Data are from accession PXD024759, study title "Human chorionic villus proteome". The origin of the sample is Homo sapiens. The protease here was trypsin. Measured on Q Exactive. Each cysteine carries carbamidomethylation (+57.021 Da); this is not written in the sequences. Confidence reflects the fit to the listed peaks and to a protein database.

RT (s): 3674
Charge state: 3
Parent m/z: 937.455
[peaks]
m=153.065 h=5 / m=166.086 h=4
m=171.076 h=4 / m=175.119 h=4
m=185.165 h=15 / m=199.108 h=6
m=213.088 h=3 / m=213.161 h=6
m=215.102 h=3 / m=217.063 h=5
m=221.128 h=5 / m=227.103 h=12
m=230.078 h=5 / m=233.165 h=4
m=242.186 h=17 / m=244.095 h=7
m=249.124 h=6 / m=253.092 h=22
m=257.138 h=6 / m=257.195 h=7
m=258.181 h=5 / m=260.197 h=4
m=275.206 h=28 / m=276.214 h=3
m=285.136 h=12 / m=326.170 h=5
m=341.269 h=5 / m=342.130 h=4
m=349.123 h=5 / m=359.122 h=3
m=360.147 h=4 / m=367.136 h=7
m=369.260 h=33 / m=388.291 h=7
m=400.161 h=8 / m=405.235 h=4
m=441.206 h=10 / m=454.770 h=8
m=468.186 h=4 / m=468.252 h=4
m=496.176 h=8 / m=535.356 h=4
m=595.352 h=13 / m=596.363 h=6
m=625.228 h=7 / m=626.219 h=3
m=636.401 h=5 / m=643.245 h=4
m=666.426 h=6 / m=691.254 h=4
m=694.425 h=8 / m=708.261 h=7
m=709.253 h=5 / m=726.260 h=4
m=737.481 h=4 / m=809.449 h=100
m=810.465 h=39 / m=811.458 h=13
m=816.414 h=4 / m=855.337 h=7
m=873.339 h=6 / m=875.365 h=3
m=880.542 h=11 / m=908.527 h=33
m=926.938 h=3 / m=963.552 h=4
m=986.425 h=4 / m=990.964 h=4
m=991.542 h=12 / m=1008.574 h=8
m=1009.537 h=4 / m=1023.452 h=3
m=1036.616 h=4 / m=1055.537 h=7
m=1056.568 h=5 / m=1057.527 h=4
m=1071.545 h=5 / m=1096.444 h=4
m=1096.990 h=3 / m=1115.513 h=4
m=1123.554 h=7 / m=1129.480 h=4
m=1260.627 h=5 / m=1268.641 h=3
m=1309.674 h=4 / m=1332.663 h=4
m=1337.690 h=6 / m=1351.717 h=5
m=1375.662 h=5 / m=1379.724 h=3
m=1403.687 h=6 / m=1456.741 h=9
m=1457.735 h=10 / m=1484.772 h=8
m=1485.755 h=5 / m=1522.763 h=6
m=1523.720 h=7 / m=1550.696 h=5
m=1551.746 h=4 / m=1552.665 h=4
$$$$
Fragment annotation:
- y2 +KK, 275.206
- y3 +L, 388.291
- y4 +F, 535.356
- y5 +T, 636.401
- y9, 1123.554
- y10 +H, 1260.627
- b2 +LV, 213.161
- b3 +R, 369.260
- b5 +PE, 595.352
- b6 +V, 694.425
- b7 +D, 809.449
- b7^2+, 405.235
- b8 +V, 908.527
- b8^2+, 454.770
- b9 +M[Dioxidation], 1071.545
- b12 +CTA, 1403.687
- b17^2+, 1023.452
- y2-H2O, 257.195
- y2-NH3, 258.181
- b19-H2O^2+, 1129.480
- a2, 185.165
- a3, 341.269
- a6, 666.426
- a12, 1375.662
- internal PEV, 326.170
- internal HDN, 367.136
- internal FHD, 400.161
- internal HDNE, 496.176
Best candidate: LVRPEVDVM[Dioxidation]CTAFHDNEETFLKK
Chance of being right: 0.90
Bonds covered: 15 of 22 | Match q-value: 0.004 | Protein: Albumin (ALB, P02768)